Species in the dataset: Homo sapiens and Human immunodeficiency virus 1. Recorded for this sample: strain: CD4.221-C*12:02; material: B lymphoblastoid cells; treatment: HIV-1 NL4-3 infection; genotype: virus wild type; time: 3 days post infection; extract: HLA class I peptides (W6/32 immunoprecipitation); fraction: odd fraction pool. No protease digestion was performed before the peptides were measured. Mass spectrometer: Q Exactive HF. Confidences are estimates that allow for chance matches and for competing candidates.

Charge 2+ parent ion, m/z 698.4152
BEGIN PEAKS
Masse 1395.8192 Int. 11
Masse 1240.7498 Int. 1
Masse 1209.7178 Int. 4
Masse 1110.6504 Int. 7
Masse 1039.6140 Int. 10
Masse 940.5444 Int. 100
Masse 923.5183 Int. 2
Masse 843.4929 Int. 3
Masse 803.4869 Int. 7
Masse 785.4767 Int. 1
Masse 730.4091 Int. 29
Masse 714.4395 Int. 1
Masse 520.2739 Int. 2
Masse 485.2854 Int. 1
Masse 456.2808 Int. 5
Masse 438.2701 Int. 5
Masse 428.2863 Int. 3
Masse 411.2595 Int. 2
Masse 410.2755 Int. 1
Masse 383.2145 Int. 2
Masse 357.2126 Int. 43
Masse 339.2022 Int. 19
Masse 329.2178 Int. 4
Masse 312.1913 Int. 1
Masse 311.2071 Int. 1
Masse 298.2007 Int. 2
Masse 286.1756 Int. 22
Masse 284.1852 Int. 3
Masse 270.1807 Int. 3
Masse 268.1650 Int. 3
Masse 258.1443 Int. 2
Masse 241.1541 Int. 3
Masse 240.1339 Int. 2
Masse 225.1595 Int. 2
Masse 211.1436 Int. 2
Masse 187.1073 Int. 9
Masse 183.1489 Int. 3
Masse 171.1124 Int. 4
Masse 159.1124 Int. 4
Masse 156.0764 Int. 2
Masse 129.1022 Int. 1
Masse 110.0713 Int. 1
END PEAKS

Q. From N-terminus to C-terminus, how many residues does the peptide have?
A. A total of 13 residues.

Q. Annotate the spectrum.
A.
y1	156.08
y3	383.21
y4	520.27
y6	730.41
y7	843.49
y8	940.54
y9	1039.61
y10	1110.65
y11	1209.72
b2	187.11
b3	286.18
b4	357.21
b5	456.28
b12	1240.75
y8-17	923.52
b3-18	268.17
b4-18	339.20
b5-18	438.27
a2	159.11
a4	329.22
a5	428.29
precursor	1395.82
internal VA	171.11
internal PL-28	183.15
internal PL	211.14
internal VVA	270.18
internal PLPLHR	714.44
immonium H	110.07

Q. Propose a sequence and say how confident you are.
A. SVVAVPLPLHRAH
Assignment confidence: 99%

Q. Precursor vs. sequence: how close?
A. The error is +0.9 ppm, given a calculated m/z of 698.4146.

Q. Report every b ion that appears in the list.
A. b2, b3, b4, b5 and b12.